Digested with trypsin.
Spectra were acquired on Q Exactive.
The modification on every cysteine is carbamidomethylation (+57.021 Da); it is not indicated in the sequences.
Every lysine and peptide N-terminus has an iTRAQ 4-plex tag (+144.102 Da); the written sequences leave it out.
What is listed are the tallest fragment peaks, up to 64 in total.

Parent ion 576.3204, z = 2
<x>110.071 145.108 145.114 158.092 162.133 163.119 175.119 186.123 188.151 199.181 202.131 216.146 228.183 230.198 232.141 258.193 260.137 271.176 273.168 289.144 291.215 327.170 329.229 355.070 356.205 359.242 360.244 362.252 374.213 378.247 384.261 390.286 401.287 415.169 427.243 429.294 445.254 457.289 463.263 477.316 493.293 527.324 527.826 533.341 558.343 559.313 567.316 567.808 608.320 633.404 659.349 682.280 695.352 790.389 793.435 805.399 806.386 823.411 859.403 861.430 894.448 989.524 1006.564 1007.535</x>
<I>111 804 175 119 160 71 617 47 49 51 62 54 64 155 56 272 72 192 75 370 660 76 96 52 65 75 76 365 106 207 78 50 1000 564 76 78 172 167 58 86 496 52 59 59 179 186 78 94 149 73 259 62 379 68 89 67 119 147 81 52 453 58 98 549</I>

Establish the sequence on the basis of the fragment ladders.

Precursor record: m/z 576.3204 | charge 2+ | neutral mass 1150.626 Da.

With water plus a proton (19.018) as the starting point, the y ladder from the C-terminus reads:
y1 291.215: +272.197 = K(+144.10)
y2 362.252: +71.037 = A
y3 493.293: +131.041 = M
y4 608.320: +115.027 = D
y5 695.352: +87.032 = S
y6 823.411: +128.059 = Q
y7 894.448: +71.037 = A
From the final y ion to the full peptide (MH+): 257.19 = L/I with the terminal +144.10

b ladder (N-terminus first), start = proton (1.007):
b1 258.193: +257.186 = L/I with the terminal +144.10
b2 329.229: +71.036 = A
b3 457.289: +128.060 = Q
b5 659.349: +202.060 = a gap that fits A + M, or D + S (order open)
b6 790.389: +131.040 = M
b7 861.430: +71.041 = A
The last b ion falls 272.19 short of MH+ minus water, which corresponds to K(+144.10)

Matched peptide: LAQSDMAK. Calculated mass: 1150.626 Da. Telling L from I takes more than these masses.

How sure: confident
Labelled peaks: intact tag (145.108), a1 (230.198), b1 (258.193), y1 (291.215), b2 (329.229), y2 (362.252), a3 (429.294), b3 (457.289), y3 (493.293), parent-H2O++ (567.316), parent-NH3++ (567.808), y4 (608.320), b5 (659.349), y5 (695.352), b6 (790.389), y6-H2O (805.399), y6-NH3 (806.386), y6 (823.411), b7 (861.430), y7 (894.448)